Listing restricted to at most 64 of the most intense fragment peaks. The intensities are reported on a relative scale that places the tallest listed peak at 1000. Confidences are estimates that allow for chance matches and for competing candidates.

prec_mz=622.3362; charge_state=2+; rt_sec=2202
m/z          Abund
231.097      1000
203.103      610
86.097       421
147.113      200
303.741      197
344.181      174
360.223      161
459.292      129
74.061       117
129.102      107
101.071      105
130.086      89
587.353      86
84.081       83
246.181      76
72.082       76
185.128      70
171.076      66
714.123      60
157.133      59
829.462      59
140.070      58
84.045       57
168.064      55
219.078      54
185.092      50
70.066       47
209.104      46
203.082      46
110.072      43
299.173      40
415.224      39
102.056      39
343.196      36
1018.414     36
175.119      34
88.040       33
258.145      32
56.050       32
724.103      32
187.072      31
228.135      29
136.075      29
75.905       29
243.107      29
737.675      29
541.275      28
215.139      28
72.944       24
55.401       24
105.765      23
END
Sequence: TELANQQVNVK - confident, 99%
Monoisotopic mass: 1242.6568 Da | Backbone bonds with an ion: 8 of 10 | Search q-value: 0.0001
Peak identities:
y1: 147.11
y2: 246.18
y3: 360.22
y4: 459.29
y5: 587.35
y7: 829.46
b2: 231.10
b3: 344.18
b4: 415.22
y1-18: 129.10
y1-17: 130.09
y3-17: 343.20
a1: 74.06
a2: 203.10
internal LA-28: 157.13
internal LA: 185.13
internal QV: 228.14
internal NQ: 243.11
internal LAN: 299.17
immonium V: 72.08
immonium E-18: 84.05
immonium K-17: 84.08
immonium L/I: 86.10
immonium Q: 101.07
immonium E: 102.06

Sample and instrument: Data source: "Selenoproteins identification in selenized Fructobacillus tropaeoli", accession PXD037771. Sample organism: Fructobacillus tropaeoli. The sample: strain: CRL 2034; material: cell-free extract; medium: MRSf; time: 24 h growth; extract: size-exclusion chromatography selenium peak fraction, trypsin digest. enzyme=trypsin. Spectra from Q Exactive HF, fragmentation method HCD.